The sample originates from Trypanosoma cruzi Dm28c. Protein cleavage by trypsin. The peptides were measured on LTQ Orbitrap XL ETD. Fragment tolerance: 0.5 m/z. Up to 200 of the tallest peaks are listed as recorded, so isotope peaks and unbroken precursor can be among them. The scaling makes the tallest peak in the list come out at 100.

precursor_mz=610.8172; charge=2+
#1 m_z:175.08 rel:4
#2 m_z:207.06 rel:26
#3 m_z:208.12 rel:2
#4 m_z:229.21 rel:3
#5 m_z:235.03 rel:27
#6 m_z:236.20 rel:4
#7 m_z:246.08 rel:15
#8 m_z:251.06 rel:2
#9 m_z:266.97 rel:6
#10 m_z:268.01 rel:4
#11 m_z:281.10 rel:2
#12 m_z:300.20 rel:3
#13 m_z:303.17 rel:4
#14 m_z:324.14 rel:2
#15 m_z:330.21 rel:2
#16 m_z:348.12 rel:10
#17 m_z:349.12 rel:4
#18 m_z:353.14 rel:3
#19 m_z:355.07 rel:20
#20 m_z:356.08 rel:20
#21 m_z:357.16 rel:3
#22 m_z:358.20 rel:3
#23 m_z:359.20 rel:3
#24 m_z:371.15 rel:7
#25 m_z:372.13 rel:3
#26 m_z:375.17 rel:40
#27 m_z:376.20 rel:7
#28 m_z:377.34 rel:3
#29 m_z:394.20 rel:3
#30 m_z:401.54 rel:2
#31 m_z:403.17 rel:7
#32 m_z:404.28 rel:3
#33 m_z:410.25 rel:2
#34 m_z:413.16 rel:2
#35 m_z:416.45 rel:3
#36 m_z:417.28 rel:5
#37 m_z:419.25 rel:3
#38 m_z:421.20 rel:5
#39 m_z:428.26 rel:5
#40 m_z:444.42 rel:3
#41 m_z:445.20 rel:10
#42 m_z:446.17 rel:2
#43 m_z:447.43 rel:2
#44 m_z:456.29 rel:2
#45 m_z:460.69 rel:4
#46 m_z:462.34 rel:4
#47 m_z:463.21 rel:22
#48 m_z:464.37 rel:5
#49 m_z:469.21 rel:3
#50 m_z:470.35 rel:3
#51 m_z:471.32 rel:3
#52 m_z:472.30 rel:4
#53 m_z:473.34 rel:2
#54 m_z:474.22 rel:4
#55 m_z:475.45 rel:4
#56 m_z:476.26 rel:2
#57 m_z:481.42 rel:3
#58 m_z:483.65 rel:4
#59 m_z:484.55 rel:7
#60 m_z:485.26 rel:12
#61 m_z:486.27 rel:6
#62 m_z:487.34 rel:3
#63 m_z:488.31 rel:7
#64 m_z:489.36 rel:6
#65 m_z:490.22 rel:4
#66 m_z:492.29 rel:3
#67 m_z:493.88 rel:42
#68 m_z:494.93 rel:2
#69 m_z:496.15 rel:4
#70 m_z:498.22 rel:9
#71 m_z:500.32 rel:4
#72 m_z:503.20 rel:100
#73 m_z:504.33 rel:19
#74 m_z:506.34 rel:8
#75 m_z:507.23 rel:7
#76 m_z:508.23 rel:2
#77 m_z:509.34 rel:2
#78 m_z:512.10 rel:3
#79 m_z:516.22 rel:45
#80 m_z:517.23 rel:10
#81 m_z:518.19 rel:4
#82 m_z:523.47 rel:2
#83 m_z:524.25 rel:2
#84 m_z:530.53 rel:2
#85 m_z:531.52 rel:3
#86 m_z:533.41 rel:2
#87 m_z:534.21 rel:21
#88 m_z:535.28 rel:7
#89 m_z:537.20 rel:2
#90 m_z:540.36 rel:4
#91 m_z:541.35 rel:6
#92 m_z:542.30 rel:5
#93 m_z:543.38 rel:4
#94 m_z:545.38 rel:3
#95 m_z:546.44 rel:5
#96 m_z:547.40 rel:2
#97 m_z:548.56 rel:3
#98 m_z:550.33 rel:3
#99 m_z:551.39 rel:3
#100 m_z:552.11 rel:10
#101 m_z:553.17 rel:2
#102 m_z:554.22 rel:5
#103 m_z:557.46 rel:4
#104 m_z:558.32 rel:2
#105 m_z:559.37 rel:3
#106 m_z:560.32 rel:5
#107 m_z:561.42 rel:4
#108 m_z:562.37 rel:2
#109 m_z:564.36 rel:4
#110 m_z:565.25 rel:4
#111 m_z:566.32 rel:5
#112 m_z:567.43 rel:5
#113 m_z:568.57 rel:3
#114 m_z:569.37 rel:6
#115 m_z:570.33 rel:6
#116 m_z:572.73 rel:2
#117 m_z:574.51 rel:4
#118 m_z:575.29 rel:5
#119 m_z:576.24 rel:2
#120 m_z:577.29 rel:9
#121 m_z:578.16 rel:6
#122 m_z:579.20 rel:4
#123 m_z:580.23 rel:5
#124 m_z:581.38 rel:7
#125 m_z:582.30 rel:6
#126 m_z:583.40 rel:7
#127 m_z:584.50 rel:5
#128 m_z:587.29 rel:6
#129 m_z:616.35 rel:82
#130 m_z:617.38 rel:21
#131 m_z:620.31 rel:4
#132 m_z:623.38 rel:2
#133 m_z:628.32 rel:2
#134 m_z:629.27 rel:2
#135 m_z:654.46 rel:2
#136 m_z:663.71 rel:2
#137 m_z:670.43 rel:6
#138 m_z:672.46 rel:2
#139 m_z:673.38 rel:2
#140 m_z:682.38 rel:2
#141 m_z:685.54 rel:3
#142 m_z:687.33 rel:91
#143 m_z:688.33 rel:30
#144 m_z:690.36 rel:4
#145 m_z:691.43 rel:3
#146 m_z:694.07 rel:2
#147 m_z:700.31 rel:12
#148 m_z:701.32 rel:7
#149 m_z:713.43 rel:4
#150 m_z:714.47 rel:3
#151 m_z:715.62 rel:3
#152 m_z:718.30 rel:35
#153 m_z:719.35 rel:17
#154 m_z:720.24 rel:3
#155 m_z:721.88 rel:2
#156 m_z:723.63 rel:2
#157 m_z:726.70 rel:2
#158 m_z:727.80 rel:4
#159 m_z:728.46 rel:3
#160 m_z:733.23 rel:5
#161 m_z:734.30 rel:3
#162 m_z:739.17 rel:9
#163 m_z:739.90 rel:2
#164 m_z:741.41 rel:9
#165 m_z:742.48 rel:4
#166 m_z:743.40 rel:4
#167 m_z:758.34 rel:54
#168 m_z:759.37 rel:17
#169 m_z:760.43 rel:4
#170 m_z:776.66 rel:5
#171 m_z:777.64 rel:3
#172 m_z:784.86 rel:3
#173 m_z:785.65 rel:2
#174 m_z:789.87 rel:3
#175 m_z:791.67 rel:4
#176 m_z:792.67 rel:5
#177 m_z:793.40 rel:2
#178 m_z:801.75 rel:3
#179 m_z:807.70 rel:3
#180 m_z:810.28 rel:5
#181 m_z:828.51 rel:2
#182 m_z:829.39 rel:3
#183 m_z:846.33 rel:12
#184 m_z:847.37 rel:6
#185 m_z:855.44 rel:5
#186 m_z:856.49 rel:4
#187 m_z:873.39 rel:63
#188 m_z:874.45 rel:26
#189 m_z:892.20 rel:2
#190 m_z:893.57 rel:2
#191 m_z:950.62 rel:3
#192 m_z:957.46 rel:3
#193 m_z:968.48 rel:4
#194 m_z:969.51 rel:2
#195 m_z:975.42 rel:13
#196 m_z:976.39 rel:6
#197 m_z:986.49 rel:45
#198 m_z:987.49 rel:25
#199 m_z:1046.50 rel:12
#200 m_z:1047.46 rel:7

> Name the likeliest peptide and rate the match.
* SFLDAALQEAR [secure, 99%]

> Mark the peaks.
175.08 y1, 246.08 y2, 375.17 y3, 503.20 y4, 616.35 y5, 687.33 y6, 758.34 y7, 873.39 y8, 986.49 y9, 493.88 y9++, 235.03 b2, 348.12 b3, 463.21 b4, 534.21 b5, 718.30 b7, 846.33 b8, 975.42 b9, 1046.50 b10, 741.41 y7-NH3, 445.20 b4-H2O, 516.22 b5-H2O, 700.31 b7-H2O, 829.39 b8-NH3, 957.46 b9-H2O, 207.06 a2, 577.29 a6, 376.20 y3 isotope, 446.17 b4-H2O isotope, 464.37 b4 isotope, 504.33 y4 isotope, 517.23 b5-H2O isotope, 535.28 b5 isotope, 617.38 y5 isotope, 688.33 y6 isotope, 701.32 b7-H2O isotope, 719.35 b7 isotope, 742.48 y7-NH3 isotope, 759.37 y7 isotope, 847.37 b8 isotope, 874.45 y8 isotope, 976.39 b9 isotope, 987.49 y9 isotope, 1047.46 b10 isotope

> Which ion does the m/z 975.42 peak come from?
For m/z 975.42, the assignment is b9: the first 9 residues (SFLDAALQE), charge 1+.